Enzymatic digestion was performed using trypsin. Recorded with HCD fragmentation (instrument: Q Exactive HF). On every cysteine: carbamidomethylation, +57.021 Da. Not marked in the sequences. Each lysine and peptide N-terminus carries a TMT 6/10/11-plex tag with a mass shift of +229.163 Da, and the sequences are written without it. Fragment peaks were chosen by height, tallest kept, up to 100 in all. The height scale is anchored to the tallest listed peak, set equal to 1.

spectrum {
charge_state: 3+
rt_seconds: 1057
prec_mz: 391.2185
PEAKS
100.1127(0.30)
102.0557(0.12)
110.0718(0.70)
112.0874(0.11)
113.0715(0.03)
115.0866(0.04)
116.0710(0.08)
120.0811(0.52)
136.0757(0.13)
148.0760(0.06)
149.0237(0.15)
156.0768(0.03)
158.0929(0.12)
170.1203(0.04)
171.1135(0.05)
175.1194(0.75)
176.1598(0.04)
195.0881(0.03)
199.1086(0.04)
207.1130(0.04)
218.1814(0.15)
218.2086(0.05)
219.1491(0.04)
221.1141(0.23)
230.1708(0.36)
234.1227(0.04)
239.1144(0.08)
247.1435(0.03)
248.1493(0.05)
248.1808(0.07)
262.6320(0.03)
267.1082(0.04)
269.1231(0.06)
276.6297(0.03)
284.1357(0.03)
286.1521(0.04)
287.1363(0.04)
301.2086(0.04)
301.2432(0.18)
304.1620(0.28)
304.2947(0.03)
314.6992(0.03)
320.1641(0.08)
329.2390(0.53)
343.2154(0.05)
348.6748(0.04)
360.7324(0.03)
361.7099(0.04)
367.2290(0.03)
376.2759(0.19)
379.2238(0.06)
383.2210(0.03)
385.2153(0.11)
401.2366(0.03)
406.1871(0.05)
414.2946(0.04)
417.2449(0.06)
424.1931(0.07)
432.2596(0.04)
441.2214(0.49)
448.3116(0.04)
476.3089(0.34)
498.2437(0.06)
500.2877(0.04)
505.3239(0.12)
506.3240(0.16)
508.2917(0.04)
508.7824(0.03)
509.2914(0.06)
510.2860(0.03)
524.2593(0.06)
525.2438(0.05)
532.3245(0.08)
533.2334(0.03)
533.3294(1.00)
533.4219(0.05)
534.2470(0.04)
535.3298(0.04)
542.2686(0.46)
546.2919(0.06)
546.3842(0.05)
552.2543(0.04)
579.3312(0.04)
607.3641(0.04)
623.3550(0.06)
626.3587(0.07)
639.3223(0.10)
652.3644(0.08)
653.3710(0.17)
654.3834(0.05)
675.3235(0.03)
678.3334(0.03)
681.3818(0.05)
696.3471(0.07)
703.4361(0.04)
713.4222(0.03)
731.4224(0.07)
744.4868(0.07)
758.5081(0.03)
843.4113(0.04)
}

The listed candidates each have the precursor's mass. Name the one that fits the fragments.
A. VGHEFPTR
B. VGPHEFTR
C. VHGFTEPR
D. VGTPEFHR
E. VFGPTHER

It is E, VFGPTHER.

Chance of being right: 0.99
Annotation: y1 at 175.1194; y2 at 304.1620; y3 at 441.2214; y3(2+) at 221.1141; y4 at 542.2686; y5 at 639.3223; y5(2+) at 320.1641; y6 at 696.3471; y6(2+) at 348.6748; y7 at 843.4113; b1 at 329.2390; b2 at 476.3089; b3 at 533.3294; y1-NH3 at 158.0929; y2-H2O at 286.1521; y2-NH3 at 287.1363; y3-NH3 at 424.1931; y4-H2O at 524.2593; y4-NH3 at 525.2438; y4-H2O(2+) at 262.6320; y6-H2O at 678.3334; b5-H2O at 713.4222; a1 at 301.2432; a2 at 448.3116; precursor-H2O(3+) at 385.2153; int. PT-CO at 171.1135; int. PT at 199.1086; int. TH at 239.1144; int. HE at 267.1082; immonium E at 102.0557; immonium H at 110.0718; immonium R-NH3 at 112.0874; immonium F at 120.0811; cleaved tag at 230.1708